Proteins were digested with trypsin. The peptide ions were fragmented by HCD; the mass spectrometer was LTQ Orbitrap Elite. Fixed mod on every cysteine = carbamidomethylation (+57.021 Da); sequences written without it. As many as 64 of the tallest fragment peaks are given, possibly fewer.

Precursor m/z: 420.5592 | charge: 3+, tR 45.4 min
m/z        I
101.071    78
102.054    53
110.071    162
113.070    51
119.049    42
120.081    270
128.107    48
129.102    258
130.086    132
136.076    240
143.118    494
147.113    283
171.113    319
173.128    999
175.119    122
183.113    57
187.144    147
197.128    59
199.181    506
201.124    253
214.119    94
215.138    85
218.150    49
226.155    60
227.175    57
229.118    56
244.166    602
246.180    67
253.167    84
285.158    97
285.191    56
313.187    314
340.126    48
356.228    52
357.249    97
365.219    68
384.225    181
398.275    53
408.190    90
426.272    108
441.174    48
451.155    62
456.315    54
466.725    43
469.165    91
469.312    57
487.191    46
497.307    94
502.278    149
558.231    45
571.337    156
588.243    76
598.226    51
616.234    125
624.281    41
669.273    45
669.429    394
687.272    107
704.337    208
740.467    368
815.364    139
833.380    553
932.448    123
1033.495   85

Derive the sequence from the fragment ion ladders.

Charge 3+ and m/z 420.5592 put the neutral mass of the precursor at 1258.656 Da.

With water plus a proton (19.018) as the starting point, the y ladder from the C-terminus reads:
y1 147.113: +128.095 = K
y2 218.150: +71.037 = A
y3 365.219: +147.069 = F
y4 502.278: +137.059 = H
y6 704.337: +202.059 = perhaps A + M, or D + S (order unknown)
y7 833.380: +129.043 = E
y8 932.448: +99.068 = V
y9 1033.495: +101.047 = T
Taking the last y ion from MH+ leaves 226.17 = perhaps L/I + L/I

That gives [gap 226.17]TVE[gap 202.059]HFAK; these steps do not settle the rest.

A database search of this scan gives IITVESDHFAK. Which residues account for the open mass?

226.17: II, 226.168 by calculation
202.059: SD, 202.059 by calculation
Whole peptide: calculated 1258.656 Da, measured 1258.656.

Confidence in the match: confident, 99%
Peak assignments:
ion	m/z
y1 +K	147.113
y2 +A	218.150
y3 +F	365.219
y3^2	183.113
y4 +H	502.278
y6 +SD	704.337
y7 +E	833.380
y8 +V	932.448
y8^2	466.725
y9 +T	1033.495
b2 +II	227.175
y1-H2O	129.102
y1-NH3	130.086
y2-NH3	201.124
y7-H2O	815.364
y7-H2O^2	408.190
a2	199.181
int. SDH	340.126
int. ESDH	469.165
int. SDHF	487.191
imm. E	102.054
imm. H	110.071
imm. F	120.081